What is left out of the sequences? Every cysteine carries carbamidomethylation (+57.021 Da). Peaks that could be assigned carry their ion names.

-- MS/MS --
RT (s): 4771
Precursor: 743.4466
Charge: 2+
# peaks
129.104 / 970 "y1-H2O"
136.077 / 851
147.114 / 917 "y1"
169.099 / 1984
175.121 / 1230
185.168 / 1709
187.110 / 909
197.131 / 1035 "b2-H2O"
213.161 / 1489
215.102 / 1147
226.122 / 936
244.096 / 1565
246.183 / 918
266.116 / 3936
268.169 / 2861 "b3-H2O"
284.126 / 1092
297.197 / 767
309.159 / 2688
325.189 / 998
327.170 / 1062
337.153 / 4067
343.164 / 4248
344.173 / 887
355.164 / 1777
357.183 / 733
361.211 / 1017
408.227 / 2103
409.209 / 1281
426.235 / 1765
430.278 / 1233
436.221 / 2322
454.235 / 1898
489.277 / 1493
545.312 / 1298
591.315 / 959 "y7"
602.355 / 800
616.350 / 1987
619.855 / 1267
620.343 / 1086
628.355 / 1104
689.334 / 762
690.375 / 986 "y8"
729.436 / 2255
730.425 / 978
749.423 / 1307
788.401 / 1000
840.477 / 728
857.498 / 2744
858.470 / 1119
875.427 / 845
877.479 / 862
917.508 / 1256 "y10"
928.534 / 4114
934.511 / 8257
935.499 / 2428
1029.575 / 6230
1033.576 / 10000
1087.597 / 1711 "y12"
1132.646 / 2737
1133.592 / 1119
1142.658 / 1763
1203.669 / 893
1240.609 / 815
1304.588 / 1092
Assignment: LTALGLNLVASGGTAK (likely)
Neutral mass: 1484.879 Da

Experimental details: This one is from Homo sapiens. Recorded for this sample: strain: HK-2; material: cells. Protein digestion was performed with trypsin. Fragmentation was carried out by HCD, with Q Exactive as the instrument.